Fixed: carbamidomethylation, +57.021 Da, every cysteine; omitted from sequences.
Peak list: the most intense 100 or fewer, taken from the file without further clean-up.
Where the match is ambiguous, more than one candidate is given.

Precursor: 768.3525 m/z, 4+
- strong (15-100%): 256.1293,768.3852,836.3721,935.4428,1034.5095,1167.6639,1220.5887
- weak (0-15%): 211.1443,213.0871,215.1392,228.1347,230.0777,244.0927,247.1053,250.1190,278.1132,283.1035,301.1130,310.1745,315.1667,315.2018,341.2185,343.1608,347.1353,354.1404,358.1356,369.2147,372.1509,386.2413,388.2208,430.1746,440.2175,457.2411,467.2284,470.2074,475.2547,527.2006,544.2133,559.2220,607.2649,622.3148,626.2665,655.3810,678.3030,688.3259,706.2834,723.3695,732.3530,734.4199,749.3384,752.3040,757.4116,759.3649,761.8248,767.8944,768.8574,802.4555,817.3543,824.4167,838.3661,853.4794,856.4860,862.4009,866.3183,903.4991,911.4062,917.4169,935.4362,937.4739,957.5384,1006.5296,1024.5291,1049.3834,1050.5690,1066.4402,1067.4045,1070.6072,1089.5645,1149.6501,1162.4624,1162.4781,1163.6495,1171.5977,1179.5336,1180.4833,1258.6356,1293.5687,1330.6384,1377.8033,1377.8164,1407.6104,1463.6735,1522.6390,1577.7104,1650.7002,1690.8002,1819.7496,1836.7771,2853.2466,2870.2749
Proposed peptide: SLNSGYHFCGGSLINDQWVVSAAHCYK - 99%
Mods: only the fixed ones
Molecular formula: C135H196N38O41S2
Calculated mass: 3069.3862 Da
Precursor mass error: -1.7 ppm
Cleavages seen: 16 of 26
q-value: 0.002
Precursor neutral mass: 3069.381 Da
Order not shown by the fragments: S1-L2, S4-C9, S12-L13, D16-Q17, Y26-K27
Interpreted peaks: 310.1745 = y2; 470.2074 = y3; 607.2649 = y4; 678.3030 = y5; 749.3384 = y6; 836.3721 = y7; 935.4428 = y8; 1034.5095 = y9; 1220.5887 = y10; 1463.6735 = y12; 1577.7104 = y13; 1690.8002 = y14; 2870.2749 = y25; 315.1667 = b3; 1066.4402 = b9; 1180.4833 = b11; 1330.6384 = y11-H2O; 2853.2466 = y25-NH3; 1162.4781 = b11-H2O; 341.2185 = LIN internal; 343.1608 = IND internal; 358.1356 = NDQ internal; 430.1746 = DQW internal; 544.2133 = NDQW internal

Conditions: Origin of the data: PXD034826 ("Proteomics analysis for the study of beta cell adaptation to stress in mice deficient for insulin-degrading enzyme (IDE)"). The biological material was derived from Mus musculus. Recorded for this sample: strain: NOD; material: pancreatic islets. Digestion: trypsin. What were the spectra measured on? timsTOF. Where isotope peaks gave a fragment's charge, it was converted to its singly charged m/z.